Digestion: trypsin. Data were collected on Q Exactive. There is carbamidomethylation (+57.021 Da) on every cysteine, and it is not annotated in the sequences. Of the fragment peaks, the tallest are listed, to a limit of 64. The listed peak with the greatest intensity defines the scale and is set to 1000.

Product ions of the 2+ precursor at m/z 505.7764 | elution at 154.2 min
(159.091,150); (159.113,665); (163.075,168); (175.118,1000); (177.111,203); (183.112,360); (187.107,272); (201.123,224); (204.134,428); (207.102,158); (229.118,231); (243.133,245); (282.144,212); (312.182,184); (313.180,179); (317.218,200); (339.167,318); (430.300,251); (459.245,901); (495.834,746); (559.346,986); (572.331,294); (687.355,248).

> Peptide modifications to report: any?
Yes - cyclisation to pyroglutamate on the N-terminus.

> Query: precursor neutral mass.
The neutral mass is 1009.538 Da, from (m/z − 1.00728) × 2.

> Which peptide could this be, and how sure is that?
[Gln->pyro-Glu]-QVLDLFHR (almost certain, 99%)

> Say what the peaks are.
175.12 (y1 +R), 459.25 (y3 +FH), 572.33 (y4 +L), 687.36 (y5 +D), 183.11 (a2)

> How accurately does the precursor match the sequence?
Using the theoretical m/z of 505.7745, one obtains an error of +3.7 ppm.

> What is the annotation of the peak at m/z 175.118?
m/z: 175.118 | Ion: y1 | Description: the last residue (R), charge 1+